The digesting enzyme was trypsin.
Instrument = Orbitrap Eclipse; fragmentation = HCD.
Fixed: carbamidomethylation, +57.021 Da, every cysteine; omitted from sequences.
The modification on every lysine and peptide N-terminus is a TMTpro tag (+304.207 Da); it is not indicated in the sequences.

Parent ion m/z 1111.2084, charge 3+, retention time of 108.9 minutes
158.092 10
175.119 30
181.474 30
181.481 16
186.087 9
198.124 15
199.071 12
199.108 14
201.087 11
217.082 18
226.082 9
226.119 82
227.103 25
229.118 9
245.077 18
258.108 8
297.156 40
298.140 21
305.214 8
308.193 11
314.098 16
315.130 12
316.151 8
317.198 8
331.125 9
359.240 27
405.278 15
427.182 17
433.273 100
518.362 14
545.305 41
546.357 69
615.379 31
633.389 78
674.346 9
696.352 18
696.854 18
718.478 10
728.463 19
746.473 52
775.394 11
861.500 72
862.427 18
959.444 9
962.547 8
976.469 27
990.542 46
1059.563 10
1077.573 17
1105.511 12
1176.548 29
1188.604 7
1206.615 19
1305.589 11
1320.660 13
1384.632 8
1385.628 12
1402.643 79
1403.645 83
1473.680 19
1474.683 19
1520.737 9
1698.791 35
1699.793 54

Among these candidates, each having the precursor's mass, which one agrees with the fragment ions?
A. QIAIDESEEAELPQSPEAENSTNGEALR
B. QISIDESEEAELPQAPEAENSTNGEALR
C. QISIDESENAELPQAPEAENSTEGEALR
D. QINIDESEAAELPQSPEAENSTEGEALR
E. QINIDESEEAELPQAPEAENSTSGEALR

C (QISIDESENAELPQAPEAENSTEGEALR). The number of matched b and y ions is 7 for A, 11 for B, 23 for C, 13 for D and 5 for E.

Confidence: firm
Matched peaks: y_1-NH3 (158.092) | y_1 (175.119) | internal NA (186.087) | internal PQ-CO (198.124) | internal ES-H2O (199.071) | internal PE-CO (199.108) | internal AE (201.087) | internal ES (217.082) | internal PQ (226.119) | internal PE (227.103) | internal ID (229.118) | internal DE (245.077) | internal GEA (258.108) | internal PQA (297.156) | internal APE (298.140) | intact tag (305.214) | internal ENA (315.130) | internal SID (316.151) | internal SEN (331.125) | y_3 (359.240) | a_1 (405.278) | internal PEAE (427.182) | b_1 (433.273) | a_2 (518.362) | y_5 (545.305) | b_2 (546.357) | b_3-H2O (615.379) | b_3 (633.389) | y_6 (674.346) | a_4 (718.478) | b_4-H2O (728.463) | b_4 (746.473) | y_7 (775.394) | b_5 (861.500) | y_8 (862.427) | y_9-NH3 (959.444) | a_6 (962.547) | y_9 (976.469) | b_6 (990.542) | b_7-H2O (1059.563) | b_7 (1077.573) | y_10 (1105.511) | y_11 (1176.548) | b_8-H2O (1188.604) | b_8 (1206.615) | y_12 (1305.589) | b_9 (1320.660) | y_13-H2O (1384.632) | y_13-NH3 (1385.628) | y_13 (1402.643) | y_13 13C (1403.645) | y_14 (1473.680) | y_14 13C (1474.683) | b_11 (1520.737) | y_16 (1698.791) | y_16 13C (1699.793)